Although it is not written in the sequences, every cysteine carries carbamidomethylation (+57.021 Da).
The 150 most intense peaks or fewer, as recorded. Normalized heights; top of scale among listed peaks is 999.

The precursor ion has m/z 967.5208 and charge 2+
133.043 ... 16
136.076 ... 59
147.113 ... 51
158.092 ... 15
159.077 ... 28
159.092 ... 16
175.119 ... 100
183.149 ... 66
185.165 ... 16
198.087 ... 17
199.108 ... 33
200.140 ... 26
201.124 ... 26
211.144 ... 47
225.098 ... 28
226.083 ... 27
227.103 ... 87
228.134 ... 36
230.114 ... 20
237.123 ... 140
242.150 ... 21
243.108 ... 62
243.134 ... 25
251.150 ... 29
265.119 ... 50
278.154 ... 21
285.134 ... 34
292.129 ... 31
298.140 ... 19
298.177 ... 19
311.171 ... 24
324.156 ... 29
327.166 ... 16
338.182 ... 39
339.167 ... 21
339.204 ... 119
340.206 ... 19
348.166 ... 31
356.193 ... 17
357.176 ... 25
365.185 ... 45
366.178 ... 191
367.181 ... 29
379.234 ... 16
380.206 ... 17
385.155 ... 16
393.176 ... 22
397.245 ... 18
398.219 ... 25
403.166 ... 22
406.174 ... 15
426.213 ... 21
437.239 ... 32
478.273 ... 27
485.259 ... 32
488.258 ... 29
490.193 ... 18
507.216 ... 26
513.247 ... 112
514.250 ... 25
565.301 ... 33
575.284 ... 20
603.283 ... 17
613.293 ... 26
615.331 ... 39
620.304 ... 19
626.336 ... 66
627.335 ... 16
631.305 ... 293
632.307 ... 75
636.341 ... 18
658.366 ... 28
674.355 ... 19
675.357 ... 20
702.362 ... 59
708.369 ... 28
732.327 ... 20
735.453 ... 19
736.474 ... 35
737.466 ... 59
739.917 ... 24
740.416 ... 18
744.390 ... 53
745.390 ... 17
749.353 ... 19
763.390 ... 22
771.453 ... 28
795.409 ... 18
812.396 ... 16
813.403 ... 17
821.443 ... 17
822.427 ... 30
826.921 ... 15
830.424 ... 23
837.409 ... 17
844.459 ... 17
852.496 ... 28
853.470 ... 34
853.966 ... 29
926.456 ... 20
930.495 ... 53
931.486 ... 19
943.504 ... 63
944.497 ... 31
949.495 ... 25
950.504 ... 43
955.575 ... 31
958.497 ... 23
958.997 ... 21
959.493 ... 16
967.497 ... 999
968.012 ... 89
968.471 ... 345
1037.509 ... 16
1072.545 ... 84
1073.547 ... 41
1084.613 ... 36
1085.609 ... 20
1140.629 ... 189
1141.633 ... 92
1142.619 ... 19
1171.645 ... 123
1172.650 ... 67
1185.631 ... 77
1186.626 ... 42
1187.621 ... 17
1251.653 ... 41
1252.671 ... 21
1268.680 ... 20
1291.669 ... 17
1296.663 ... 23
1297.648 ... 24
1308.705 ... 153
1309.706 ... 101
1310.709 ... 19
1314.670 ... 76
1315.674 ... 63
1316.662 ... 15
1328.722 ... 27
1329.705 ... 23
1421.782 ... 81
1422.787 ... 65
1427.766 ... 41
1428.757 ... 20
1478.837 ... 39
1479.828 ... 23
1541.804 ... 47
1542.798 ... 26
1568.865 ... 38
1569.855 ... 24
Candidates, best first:
  DIHFLHSEALLAVAQNR (secure, 99%)
Chemical formula: C86H136N26O25; Calculated monoisotopic mass: 1933.0170 Da; Error: +5.2 ppm; Matched intensity: 23%; Backbone bonds with an ion: 12 of 16; Protein: WD repeat-containing protein 46 (Wdr46, Q9Z0H1); Precursor neutral mass: 1933.027 Da; Order not fixed by the main ion series: D1-I2, A9-L10, A14-N16
Fragment ions: 175.119 = y1 | 488.258 = y4 | 658.366 = y6 | 771.453 = y7 | 955.575 = y9 | 1084.613 = y10 | 1171.645 = y11 | 1308.705 = y12 | 1421.782 = y13 | 1568.865 = y14 | 853.470 = y15++ | 366.178 = b3 | 513.247 = b4 | 626.336 = b5 | 763.390 = b6 | 674.355 = b12++ | 158.092 = y1-NH3 | 1291.669 = y12-NH3 | 844.459 = y15-H2O++ | 348.166 = b3-H2O | 1329.705 = b12-H2O | 201.124 = a2 | 338.182 = a3 | 242.150 = internal-AVA | 398.219 = internal-IHF | 367.181 = b3 isotope | 514.250 = b4 isotope | 627.335 = b5 isotope | 853.966 = y15++ isotope | 1085.609 = y10 isotope | 1172.650 = y11 isotope | 1309.706 = y12 isotope | 1310.709 = y12 2nd isotope | 1422.787 = y13 isotope

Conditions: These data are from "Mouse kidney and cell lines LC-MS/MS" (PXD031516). The biological material was derived from Mus musculus. Tissue lysed, protein reduced/alkylated, digested (Trypsin/Lys-C on S-traps or LysN in urea), MCX/C18 cleanup; nanoLC C18 on Q Exactive Plus (top10 DDA) or EvoSep One with Orbitrap Fusion (DIA, 16 m/z windows). Sample details: genotype: wild type. For digestion, trypsin was used. Fragmented using HCD.